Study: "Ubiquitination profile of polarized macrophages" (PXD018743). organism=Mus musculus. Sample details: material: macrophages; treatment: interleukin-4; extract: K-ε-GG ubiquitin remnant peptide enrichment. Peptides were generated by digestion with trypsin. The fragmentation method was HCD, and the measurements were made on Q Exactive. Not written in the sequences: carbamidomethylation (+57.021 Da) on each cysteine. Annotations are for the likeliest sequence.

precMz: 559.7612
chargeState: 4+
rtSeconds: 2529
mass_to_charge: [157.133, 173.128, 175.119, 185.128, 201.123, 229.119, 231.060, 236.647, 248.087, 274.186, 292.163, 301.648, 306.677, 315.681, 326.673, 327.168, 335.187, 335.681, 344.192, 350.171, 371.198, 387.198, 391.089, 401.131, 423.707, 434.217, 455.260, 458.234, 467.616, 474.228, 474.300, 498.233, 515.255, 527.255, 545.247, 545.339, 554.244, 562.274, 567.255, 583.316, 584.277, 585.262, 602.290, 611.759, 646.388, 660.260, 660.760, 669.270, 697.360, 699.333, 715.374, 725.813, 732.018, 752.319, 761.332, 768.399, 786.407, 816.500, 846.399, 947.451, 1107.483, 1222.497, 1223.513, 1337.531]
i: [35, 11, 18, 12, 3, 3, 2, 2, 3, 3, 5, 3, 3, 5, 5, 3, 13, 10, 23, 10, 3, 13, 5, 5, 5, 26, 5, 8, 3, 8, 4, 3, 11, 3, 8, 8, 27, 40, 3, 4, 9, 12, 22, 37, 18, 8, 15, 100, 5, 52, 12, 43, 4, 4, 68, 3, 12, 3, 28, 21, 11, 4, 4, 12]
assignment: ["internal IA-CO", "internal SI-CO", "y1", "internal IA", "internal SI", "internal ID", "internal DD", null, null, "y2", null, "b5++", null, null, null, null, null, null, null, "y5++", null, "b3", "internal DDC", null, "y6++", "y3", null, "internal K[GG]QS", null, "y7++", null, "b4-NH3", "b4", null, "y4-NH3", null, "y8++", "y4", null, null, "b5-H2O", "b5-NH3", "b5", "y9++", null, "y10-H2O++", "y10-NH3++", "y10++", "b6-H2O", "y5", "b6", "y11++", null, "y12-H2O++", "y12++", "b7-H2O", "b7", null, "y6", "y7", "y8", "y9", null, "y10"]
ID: SGK[GG]QSIAIDDCTFHQCVR
Assignment confidence: 99%
Mods: a diglycine remnant of ubiquitin on K3; Precursor error: -0.2 ppm; Backbone bonds with an ion: 15 of 17; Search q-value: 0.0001; Protein match: AP-2 complex subunit mu (Ap2m1, P84091); Position in protein: 236-253; Order not shown by the fragments: S1-K3